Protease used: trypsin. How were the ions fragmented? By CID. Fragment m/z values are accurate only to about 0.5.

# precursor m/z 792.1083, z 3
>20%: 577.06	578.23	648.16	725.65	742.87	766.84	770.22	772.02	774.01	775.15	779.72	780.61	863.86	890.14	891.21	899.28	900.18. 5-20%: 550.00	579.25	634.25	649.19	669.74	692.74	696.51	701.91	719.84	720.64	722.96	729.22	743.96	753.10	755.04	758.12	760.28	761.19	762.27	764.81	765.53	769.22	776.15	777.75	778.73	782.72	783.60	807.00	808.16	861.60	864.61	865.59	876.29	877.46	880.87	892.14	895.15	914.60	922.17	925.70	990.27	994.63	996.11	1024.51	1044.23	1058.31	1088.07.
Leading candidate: IAGFIAETIQGVGGAVELAPGYLK - 60%
Neutral mass: 2373.303 Da
Fragment matches: [(577.06, "y5+"), (578.23, "y5+ iso1"), (648.16, "y6+"), (742.87, "b16++"), (863.86, "b18++"), (890.14, "y8+"), (891.21, "y8+ iso1"), (899.28, "b19++"), (1044.23, "b10+")]